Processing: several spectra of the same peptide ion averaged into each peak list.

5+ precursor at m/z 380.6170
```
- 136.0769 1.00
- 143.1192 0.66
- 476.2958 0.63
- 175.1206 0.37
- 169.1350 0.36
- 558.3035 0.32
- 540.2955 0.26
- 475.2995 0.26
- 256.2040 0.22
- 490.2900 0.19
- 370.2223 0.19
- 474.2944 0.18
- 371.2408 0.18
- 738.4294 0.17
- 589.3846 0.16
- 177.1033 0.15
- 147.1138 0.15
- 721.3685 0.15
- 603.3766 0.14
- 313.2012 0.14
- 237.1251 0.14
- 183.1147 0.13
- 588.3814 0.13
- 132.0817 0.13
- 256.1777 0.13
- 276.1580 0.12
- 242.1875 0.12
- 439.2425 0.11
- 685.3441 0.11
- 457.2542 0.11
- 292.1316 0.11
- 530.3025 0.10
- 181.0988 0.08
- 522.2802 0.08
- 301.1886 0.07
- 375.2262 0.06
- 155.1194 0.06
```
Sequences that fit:
#1 RVGGSTYQVPVEVRPVR - 99%
Elemental formula: C83H139N27O24
Theoretical neutral mass: 1898.0486 Da
Intensity explained: 54%
Protein: Small ribosomal subunit protein uS7 (rpsG, P02359)
Location: 79-95
Organism: Escherichia coli
Matched peaks: 175.1206 = y1, 371.2408 = y3, 476.2958 = y8^2, 256.1777 = b2, 313.2012 = b3, 370.2223 = b4, 457.2542 = b5, 558.3035 = b6, 721.3685 = b7, 738.4294 = y6-NH3, 177.1033 = b4-NH3^2, 439.2425 = b5-H2O, 540.2955 = b6-H2O, 530.3025 = a6, 292.1316 = internal-YQ, 136.0769 = immonium Y

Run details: The sample was taken from Escherichia coli. Fragmentation technique: HCD.